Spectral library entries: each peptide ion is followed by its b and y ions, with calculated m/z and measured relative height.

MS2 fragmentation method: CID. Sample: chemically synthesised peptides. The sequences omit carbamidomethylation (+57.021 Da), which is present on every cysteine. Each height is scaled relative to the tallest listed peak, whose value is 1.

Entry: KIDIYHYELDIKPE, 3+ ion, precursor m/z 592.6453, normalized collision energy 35
824.42,1.00 y13++
767.87,0.84 y12++
245.11,0.78 y2
486.29,0.60 y4
645.82,0.59 b10++
531.77,0.54 b8++
714.40,0.40 y6
702.36,0.38 b11++
770.42,0.31 b6
385.71,0.25 b6++
766.41,0.22 b12++
843.45,0.21 y7
467.25,0.17 b7++
1006.51,0.13 y8
373.21,0.13 y3
1403.72,0.13 b11
653.82,0.12 y10++
601.32,0.12 y5
503.76,0.10 y8++
633.36,0.10 b5
1290.64,0.09 b10
357.21,0.09 b3
470.30,0.09 b4
710.36,0.07 y11++
814.94,0.07 b13++
572.29,0.06 y9++
1062.53,0.05 b8
242.19,0.05 b2
933.48,0.04 b7
1175.61,0.03 b9
301.16,0.02 y5++
1143.57,0.01 y9
187.11,0.01 y3++
1306.63,0.01 y10
422.23,0.01 y7++
588.31,0.01 b9++
1419.72,0.01 y11

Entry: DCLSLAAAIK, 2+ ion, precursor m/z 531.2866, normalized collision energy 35
673.42,1.00 y7
786.51,0.88 y8
276.06,0.41 b2
473.31,0.26 y5
586.39,0.24 y6
389.15,0.23 b3
476.18,0.17 b4
915.46,0.16 b9
402.27,0.16 y4
660.30,0.11 b6
331.23,0.11 y3
802.38,0.07 b8
589.27,0.06 b5
260.20,0.05 y2
731.34,0.05 b7
237.16,0.01 y5++

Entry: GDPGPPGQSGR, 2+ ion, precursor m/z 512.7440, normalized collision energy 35
426.72,1.00 y9++
349.68,0.11 y7++
698.36,0.04 y7
327.13,0.03 b4
755.38,0.02 y8
601.31,0.01 y6
319.17,0.01 y3
424.18,0.01 b5
706.32,0.01 b8
852.43,0.01 y9
484.23,0.01 y10++
270.11,0.01 b3
793.35,0.01 b9
378.19,0.01 y8++
232.14,0.01 y2
447.23,0.01 y4
521.24,0.01 b6
578.26,0.01 b7
850.37,0.01 b10
173.06,0.01 b2
301.16,0.01 y6++
175.12,0.01 y1

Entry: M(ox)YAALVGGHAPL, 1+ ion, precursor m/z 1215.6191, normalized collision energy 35
987.47,1.00 b10
916.43,0.24 b9
905.52,0.05 y10
551.29,0.04 y6
834.48,0.03 y9
1084.52,0.02 b11
650.36,0.02 y7
665.33,0.02 b6
763.45,0.02 y8
779.38,0.01 b8
437.25,0.01 y4
566.26,0.01 b5
494.27,0.01 y5
722.35,0.01 b7
1068.58,0.01 y11
453.18,0.01 b4
382.14,0.01 b3

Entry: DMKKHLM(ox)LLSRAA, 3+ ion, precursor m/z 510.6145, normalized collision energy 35
642.38,1.00 y11++
578.34,0.68 y10++
630.39,0.43 y6
517.31,0.29 y5
404.23,0.26 y4
445.76,0.20 y8++
777.43,0.15 y7
377.21,0.13 b6++
514.29,0.10 y9++
563.81,0.09 b9++
720.89,0.09 b12++
389.22,0.08 y7++
503.26,0.07 b4
607.33,0.05 b10++
890.51,0.05 y8
640.32,0.04 b5
247.07,0.04 b2
375.17,0.04 b3
753.41,0.04 b6
685.38,0.04 b11++
317.19,0.03 y3
259.16,0.02 y5++
159.10,0.02 y3++
320.67,0.02 b5++
161.09,0.02 y2
1027.57,0.02 y9
252.14,0.01 b4++
188.09,0.01 b3++
900.44,0.01 b7
1013.53,0.01 b8
1155.67,0.01 y10

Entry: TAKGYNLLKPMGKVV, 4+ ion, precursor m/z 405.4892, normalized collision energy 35
436.28,1.00 y8++
492.82,0.38 y9++
501.29,0.24 b14+++
630.36,0.23 y6
635.31,0.18 b6
379.73,0.15 y7++
328.88,0.14 y9+++
366.89,0.11 y10+++
315.69,0.10 y6++
318.16,0.09 b6++
631.37,0.09 y11++
374.70,0.07 b7++
173.09,0.07 b2
173.13,0.07 y3++
549.84,0.06 y10++
495.29,0.06 b9++
521.27,0.06 b5
659.88,0.05 y12++
468.27,0.04 b13+++
358.21,0.03 b4
362.88,0.03 b10+++
301.19,0.02 b3
291.19,0.02 y8+++
217.15,0.02 y2
533.31,0.02 y5
543.82,0.01 b10++
330.53,0.01 b9+++
345.25,0.01 y3
609.34,0.01 b11++
261.14,0.01 b5++
267.16,0.01 y5++
425.57,0.01 b12+++
748.40,0.01 b7
701.90,0.01 b13++
431.25,0.01 b8++
253.49,0.01 y7+++
118.09,0.01 y1
861.48,0.01 b8
421.25,0.01 y11+++
758.46,0.01 y7
440.26,0.01 y12+++
759.45,0.01 y14++
871.54,0.01 y8
151.10,0.01 b3++
989.58,0.01 b9

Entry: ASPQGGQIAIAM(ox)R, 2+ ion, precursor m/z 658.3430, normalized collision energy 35
579.31,1.00 y11++
393.19,0.10 y3
923.49,0.08 b10
577.31,0.08 y5
932.50,0.06 y9
506.28,0.05 y4
739.37,0.04 b8
810.41,0.04 b9
626.29,0.04 b7
690.40,0.03 y6
875.48,0.02 y8
818.46,0.01 y7
994.53,0.01 b11
1141.57,0.01 b12
322.15,0.01 y2
441.21,0.01 b5
622.82,0.01 y12++
384.19,0.01 b4
1060.56,0.01 y10
498.23,0.01 b6
1157.61,0.01 y11
530.78,0.01 y10++
438.24,0.01 y8++
466.75,0.01 y9++
256.13,0.01 b3

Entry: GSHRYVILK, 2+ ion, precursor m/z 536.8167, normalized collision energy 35
813.44,1.00 b7
926.52,0.84 b8
407.22,0.66 b7++
463.76,0.64 b8++
700.35,0.39 b6
260.20,0.33 y2
464.79,0.23 y7++
350.68,0.23 b6++
373.28,0.16 y3
508.31,0.11 y8++
438.22,0.08 b4
472.35,0.07 y4
601.28,0.06 b5
635.41,0.05 y5
791.51,0.05 y6
282.12,0.02 b3
928.57,0.02 y7
396.26,0.01 y6++
301.15,0.01 b5++
318.21,0.01 y5++
236.68,0.01 y4++
1015.60,0.01 y8

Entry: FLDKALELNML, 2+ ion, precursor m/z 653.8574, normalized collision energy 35
588.31,1.00 b10++
930.53,0.27 b8
817.45,0.26 b7
688.40,0.26 b6
931.53,0.21 y8
619.31,0.19 y5
580.32,0.19 y10++
490.27,0.16 y4
1044.57,0.15 b9
575.32,0.12 b5
377.19,0.11 y3
1046.56,0.10 y9
522.79,0.09 b9++
409.23,0.08 b7++
504.28,0.07 b4
263.14,0.06 y2
376.19,0.06 b3
261.16,0.04 b2
803.43,0.03 y7
1175.61,0.03 b10
466.27,0.02 y8++
732.40,0.02 y6
1159.64,0.01 y10
288.16,0.01 b5++

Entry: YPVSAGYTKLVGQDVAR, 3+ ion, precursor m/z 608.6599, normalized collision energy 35
732.89,1.00 y14++
782.43,0.84 y15++
645.33,0.34 y6
653.86,0.32 y12++
689.38,0.31 y13++
830.95,0.23 y16++
744.40,0.18 y7
740.38,0.09 b14++
857.48,0.09 y8
261.12,0.08 b2
540.79,0.07 b10++
590.32,0.07 b11++
360.19,0.06 b3
345.22,0.06 y3
588.31,0.06 y5
625.35,0.05 y11++
518.26,0.05 b5
967.49,0.04 b9
460.25,0.04 y4
429.25,0.04 y8++
543.82,0.04 y10++
447.22,0.03 b4
738.35,0.03 b7
575.28,0.03 b6
839.39,0.03 b8
493.29,0.02 y9++
1080.57,0.01 b10
372.70,0.01 y7++
985.58,0.01 y9
825.43,0.01 b16++
789.91,0.01 b15++
1179.64,0.01 b11
246.16,0.01 y2
682.86,0.01 b13++
1086.63,0.01 y10
323.17,0.01 y6++
175.12,0.01 y1
294.66,0.01 y5++
618.83,0.01 b12++
1249.69,0.01 y11
1236.66,0.01 b12
1306.71,0.01 y12

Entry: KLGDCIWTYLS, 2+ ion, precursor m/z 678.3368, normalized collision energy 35
625.82,1.00 b10++
669.32,0.31 y5
1137.54,0.29 b9
569.27,0.23 b9++
873.43,0.15 b7
974.48,0.12 b8
687.35,0.12 b6
219.13,0.05 y2
483.24,0.05 y4
382.20,0.03 y3
414.23,0.03 b4
574.27,0.02 b5
242.19,0.01 b2
1250.62,0.01 b10
942.44,0.01 y7
487.74,0.01 b8++
782.41,0.01 y6
1114.49,0.01 y9
299.21,0.01 b3
1227.57,0.01 y10
1057.47,0.01 y8
437.22,0.01 b7++